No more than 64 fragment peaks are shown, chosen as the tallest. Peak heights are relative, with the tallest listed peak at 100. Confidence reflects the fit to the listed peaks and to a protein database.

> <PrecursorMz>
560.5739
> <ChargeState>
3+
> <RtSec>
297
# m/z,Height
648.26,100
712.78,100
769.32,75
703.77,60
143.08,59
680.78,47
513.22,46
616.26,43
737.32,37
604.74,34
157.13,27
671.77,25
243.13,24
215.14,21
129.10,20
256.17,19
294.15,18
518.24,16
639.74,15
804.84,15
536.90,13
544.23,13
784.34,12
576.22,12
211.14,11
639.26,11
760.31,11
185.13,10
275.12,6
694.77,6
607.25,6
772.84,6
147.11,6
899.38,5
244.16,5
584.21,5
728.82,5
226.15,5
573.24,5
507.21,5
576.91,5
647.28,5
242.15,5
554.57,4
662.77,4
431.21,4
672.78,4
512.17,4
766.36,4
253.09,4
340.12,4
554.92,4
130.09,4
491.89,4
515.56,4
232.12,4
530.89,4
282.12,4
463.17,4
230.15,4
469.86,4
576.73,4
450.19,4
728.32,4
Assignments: 147.11 (y1); 294.15 (y2); 431.21 (y3); 518.24 (y4); 647.28 (y5); 784.34 (y6); 899.38 (y7); 450.19 (y7²⁺); 576.22 (y9²⁺); 604.74 (y10²⁺); 648.26 (y11²⁺); 712.78 (y12²⁺); 769.32 (y13²⁺); 513.22 (y13³⁺); 804.84 (y14²⁺); 536.90 (y14³⁺); 143.08 (b2); 256.17 (b3); 129.10 (y1-H2O); 130.09 (y1-NH3); 230.15 (y2-CH4SO); 544.23 (y9-CH4SO²⁺); 639.26 (y11-H2O²⁺); 639.74 (y11-NH3²⁺); 680.78 (y12-CH4SO²⁺); 703.77 (y12-H2O²⁺); 737.32 (y13-CH4SO²⁺); 760.31 (y13-H2O²⁺); 772.84 (y14-CH4SO²⁺); 616.26 (b12-H2O²⁺); 554.57 (precursor-H2O³⁺); 157.13 (internal-AI-CO); 185.13 (internal-AI); 215.14 (internal-IE-CO); 243.13 (internal-IE); 253.09 (internal-HD); 282.12 (internal-SGH)
Candidates:
  AAIESGHDDHESHM(ox)K (confidence 0.99)
Mods: oxidation on M14 | Precursor mass error: -0.4 ppm | Bond coverage: 13 of 14 | Taxon: Homo sapiens | Residues the ladder does not order: H7-D8

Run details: Taxonomy: Homo sapiens. Sample details: strain: U2OS; treatment: hydroxyurea; time: 2 h; extract: His10-SUMO-2 conjugate purification (denaturing). Cleaved with trypsin. Fragmentation = HCD.